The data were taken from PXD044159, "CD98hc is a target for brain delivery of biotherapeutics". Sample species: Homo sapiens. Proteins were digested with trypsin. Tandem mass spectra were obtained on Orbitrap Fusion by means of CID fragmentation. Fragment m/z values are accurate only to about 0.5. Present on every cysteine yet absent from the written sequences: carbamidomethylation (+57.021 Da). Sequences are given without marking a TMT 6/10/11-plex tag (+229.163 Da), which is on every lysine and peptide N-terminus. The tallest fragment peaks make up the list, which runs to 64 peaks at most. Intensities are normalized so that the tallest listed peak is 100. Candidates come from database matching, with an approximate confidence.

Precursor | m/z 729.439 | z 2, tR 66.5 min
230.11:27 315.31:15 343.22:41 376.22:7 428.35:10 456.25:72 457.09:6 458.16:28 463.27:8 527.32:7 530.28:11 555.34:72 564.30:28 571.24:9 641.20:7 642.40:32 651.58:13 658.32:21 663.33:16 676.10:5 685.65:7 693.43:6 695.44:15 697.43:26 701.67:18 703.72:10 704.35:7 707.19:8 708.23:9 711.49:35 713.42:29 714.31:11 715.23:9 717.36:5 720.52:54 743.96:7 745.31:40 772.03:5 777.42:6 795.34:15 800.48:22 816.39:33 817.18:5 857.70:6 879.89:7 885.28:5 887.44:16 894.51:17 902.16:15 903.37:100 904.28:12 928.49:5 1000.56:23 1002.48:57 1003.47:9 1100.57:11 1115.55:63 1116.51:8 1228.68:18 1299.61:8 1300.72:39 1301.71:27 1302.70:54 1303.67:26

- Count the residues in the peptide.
  9 residues.

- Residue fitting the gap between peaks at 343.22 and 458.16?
  The two peaks differ by 114.94; this matches aspartate (D), residue mass 115.03.

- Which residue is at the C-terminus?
  The residue is lysine (K).

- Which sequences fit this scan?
  IDLSHVTSK
Estimated confidence: 99%

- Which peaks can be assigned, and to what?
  [(376.22, "y1"), (463.27, "y2"), (564.30, "y3"), (663.33, "y4"), (800.48, "y5"), (887.44, "y6"), (1000.56, "y7"), (1115.55, "y8"), (343.22, "b1"), (458.16, "b2"), (571.24, "b3"), (658.32, "b4"), (795.34, "b5"), (894.51, "b6"), (777.42, "b5-H2O"), (315.31, "a1"), (720.52, "prec-H2O²⁺"), (1116.51, "y8+i")]

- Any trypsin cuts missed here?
  No missed sites.

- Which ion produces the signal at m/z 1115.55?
  You are looking at y8 at m/z 1115.55, which corresponds to the last 8 residues (DLSHVTSK), charge 1+.

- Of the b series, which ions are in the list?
  b1, b2, b3, b4, b5 and b6.

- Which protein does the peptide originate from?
  Microtubule-associated protein 2 (MAP2, P11137), residues 1699 to 1707.